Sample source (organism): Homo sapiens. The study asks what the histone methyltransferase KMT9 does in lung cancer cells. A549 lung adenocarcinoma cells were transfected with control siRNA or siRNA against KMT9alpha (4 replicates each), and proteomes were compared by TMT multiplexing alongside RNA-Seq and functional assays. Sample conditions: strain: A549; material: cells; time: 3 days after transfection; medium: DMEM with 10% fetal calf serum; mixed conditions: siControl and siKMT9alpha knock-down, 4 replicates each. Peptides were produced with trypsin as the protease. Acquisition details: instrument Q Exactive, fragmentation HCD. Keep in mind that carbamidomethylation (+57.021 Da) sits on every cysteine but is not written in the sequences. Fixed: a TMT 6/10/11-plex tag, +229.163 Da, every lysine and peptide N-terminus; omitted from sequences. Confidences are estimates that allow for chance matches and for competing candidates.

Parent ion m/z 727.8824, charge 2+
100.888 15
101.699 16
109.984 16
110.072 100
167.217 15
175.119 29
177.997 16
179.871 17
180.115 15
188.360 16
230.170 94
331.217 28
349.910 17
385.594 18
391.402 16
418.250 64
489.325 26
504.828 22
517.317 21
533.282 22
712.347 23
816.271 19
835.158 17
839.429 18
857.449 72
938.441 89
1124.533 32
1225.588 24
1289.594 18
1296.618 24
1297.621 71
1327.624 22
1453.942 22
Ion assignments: [(110.072, "Imm-H"), (230.170, "cleaved tag"), (938.441, "y8"), (857.449, "b6"), (418.250, "b2"), (1124.533, "y10"), (175.119, "y1"), (331.217, "b1"), (489.325, "a3"), (712.347, "y6"), (533.282, "b8^2+"), (517.317, "b3")]
Top candidate: TSVPENHAQSR [firm]
Modifications: only the fixed ones
Calculated mass: 1453.7476 Da
Precursor mass error: +1.8 ppm
Cleavages seen: 7 of 10
Source protein: Serine/arginine repetitive matrix protein 2 (SRRM2, Q9UQ35)
Residues: 2170-2180
Organism: Homo sapiens
Measured neutral mass: 1453.750 Da
Order not shown by the fragments: P4-E5, H7-A8, Q9-S10